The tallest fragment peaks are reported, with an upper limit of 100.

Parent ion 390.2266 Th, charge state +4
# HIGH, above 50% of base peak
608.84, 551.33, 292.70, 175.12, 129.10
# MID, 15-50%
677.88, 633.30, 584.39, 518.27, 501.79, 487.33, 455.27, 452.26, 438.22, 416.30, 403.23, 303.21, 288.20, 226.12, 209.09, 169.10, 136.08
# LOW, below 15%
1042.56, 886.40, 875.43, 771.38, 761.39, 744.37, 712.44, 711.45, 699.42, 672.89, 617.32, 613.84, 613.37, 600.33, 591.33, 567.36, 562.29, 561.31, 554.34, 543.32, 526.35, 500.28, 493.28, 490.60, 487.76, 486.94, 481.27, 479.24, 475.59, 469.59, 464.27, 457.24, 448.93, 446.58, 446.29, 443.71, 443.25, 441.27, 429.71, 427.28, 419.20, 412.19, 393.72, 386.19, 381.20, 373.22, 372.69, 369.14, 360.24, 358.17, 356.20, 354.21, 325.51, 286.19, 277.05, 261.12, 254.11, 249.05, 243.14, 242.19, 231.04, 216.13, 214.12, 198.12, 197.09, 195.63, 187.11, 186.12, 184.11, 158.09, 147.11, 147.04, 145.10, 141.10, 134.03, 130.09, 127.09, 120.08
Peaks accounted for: y1 +R = 175.12 | y2 +K = 303.21 | y3 +L = 416.30 | y4 +A = 487.33 | y5 +P = 584.39 | y5^2+ = 292.70 | y6 +D = 699.42 | y8^2+ +FR = 501.79 | y9^2+ +V = 551.33 | y10^2+ +D = 608.84 | y11^2+ +K = 672.89 | y11^3+ = 448.93 | y12^3+ +N = 486.94 | b2 +VN = 214.12 | b4 +KD = 457.24 | b8^2+ = 487.76 | b8^3+ = 325.51 | y1-NH3 = 158.09 | y2-NH3 = 286.19 | y5-NH3 = 567.36 | y8-NH3^2+ = 493.28 | y10-NH3^2+ = 600.33 | b2-NH3 = 197.09 | b8-NH3^2+ = 479.24 | a2 = 186.12 | int PA-CO = 141.10 | int PA = 169.10 | int LK = 242.19 | int NK = 243.14 | int NKD = 358.17 | int FRD = 419.20 | int DVFR = 518.27 | Imm-F = 120.08
Candidates, best first:
* VNKDVFRDPALKR - confident
PTMs: none | Elemental formula: C69H116N22O19 | Monoisotopic mass: 1556.8787 Da | Bonds covered: 11 of 12 | Taxon: Homo sapiens | Neutral mass: 1556.877 Da

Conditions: Species of origin: Homo sapiens. Recorded for this sample: clinical group: histologically normal; time: fetal; material: testis; extract: basic reversed-phase peptide fractionation; method: basic reversed-phase fractionation, LTQ Orbitrap Elite; fraction: 01. Fragmentation was done with HCD.